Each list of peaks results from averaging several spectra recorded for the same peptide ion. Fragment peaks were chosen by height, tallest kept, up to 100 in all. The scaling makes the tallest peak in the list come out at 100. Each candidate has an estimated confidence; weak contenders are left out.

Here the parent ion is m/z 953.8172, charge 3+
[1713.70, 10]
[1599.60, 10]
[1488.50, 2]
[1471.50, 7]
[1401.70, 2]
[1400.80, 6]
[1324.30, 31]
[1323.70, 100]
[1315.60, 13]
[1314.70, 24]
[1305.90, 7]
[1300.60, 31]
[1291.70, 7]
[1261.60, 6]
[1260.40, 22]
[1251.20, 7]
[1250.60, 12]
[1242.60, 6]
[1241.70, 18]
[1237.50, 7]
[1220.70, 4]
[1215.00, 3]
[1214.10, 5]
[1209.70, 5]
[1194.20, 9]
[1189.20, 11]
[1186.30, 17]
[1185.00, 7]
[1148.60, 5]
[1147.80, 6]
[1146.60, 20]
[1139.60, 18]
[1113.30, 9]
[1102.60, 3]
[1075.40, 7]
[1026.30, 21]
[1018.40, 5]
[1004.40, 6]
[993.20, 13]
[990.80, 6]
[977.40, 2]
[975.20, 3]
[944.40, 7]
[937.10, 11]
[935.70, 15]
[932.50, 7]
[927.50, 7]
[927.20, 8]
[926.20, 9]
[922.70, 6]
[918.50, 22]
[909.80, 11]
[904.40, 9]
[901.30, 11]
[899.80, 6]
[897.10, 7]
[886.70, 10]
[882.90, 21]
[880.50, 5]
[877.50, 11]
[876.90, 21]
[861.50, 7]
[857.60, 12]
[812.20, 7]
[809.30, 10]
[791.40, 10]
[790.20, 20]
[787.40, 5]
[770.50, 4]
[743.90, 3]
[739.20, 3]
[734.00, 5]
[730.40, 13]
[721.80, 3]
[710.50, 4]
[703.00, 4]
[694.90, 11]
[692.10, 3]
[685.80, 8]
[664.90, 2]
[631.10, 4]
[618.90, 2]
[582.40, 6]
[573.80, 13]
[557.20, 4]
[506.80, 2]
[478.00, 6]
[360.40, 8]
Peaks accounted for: y5-NH3 at 557.20 | y11(2+) at 573.80 | y13-H2O(2+) at 685.80 | y13(2+) at 694.90 | y14(2+) at 730.40 | y7 at 790.20 | b8 at 809.30 | b16(2+) at 857.60 | y16(2+) at 876.90 | y9-H2O at 944.40 | b10 at 993.20 | y19(2+) or b20-H2O(2+) at 1026.30 | y20(2+) at 1075.40 | y21(2+) at 1139.60 | y11 at 1146.60 | b23-H2O(2+) at 1185.00 | y22(2+) at 1189.20 | b23(2+) at 1194.20 | b12 at 1237.50 | b24-H2O(2+) at 1241.70 | b24(2+) at 1250.60 | y12 at 1260.40 | y12 isotope at 1261.60 | b25(2+) at 1300.60 | y25-H2O(2+) at 1314.70 | y25(2+) at 1323.70 | b14 at 1471.50 | b15 at 1599.60 | b16 at 1713.70
Best hit: NVPATVQVALDEYAQNPSTASETLVNK
Reliability: 99%
Modifications: none
Molecular formula: C123H199N33O45
Backbone bonds with an ion: 16 of 26
Protein's organism: Schizosaccharomyces pombe
Residues whose order the peaks leave open: N1-V2, P3-T5, A9-L10, P17-A20, S21-T23, N26-K27

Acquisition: Sample origin: Schizosaccharomyces pombe. Ion dissociation was performed by CID. Fragment tolerance: 0.5 m/z.